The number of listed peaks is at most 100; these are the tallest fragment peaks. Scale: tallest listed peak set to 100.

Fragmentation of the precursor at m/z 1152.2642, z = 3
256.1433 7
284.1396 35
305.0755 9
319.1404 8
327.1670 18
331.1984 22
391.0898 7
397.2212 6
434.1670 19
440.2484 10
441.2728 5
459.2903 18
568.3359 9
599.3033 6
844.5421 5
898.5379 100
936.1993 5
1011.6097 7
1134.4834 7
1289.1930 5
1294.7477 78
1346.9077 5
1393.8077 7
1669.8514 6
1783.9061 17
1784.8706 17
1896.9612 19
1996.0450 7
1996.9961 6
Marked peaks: 331.1984 [y(3) +PSK], 459.2903 [y(4) +K], 898.5379 [y(8)], 1011.6097 [y(9) +I], 1294.7477 [y(11) +PW], 1393.8077 [y(12) +V], 1783.9061 [y(15) +DC(+57.02)D], 1896.9612 [y(16) +L], 1996.0450 [y(17) +V], 319.1404 [b(3) +FGN], 434.1670 [b(4) +D], 1134.4834 [b(11)], 256.1433 [int PW-CO], 284.1396 [int PW], 327.1670 [int PTQ], 391.0898 [int DC(+57.02)D], 397.2212 [int PWI], 440.2484 [int IPTQ], 441.2728 [int DVIL]
Shortlist:
1) FGNDQSVAEADVILVLDC(+57.02)DVPWIPTQIKPSK [90%]
Modifications: carbamidomethylation on C18 | Calculated monoisotopic mass: 3453.7490 Da | Explained intensity: 84% | Backbone bonds with an ion: 12 of 30 | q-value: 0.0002 | Source protein: Pyruvate decarboxylase (SMACR_04539, A0A8S8ZR47) | Residues: 291-321 | Organism: Sordaria macrospora | Precursor neutral mass: 3453.771 Da | Residues whose order the peaks leave open: F1-N3, Q5-D11, V12-L14, D17-D19, P21-W22, P24-I27, P29-K31

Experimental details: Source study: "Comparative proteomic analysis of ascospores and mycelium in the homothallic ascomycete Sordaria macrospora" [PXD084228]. The sample was taken from Sordaria macrospora. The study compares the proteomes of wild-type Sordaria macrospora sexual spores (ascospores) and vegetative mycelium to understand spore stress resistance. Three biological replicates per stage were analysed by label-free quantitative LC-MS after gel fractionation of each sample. Experimental condition: genotype: wild type; medium: SWG medium. Digestion: trypsin. Mass spectrometer: Q Exactive HF. Fragmentation method: HCD.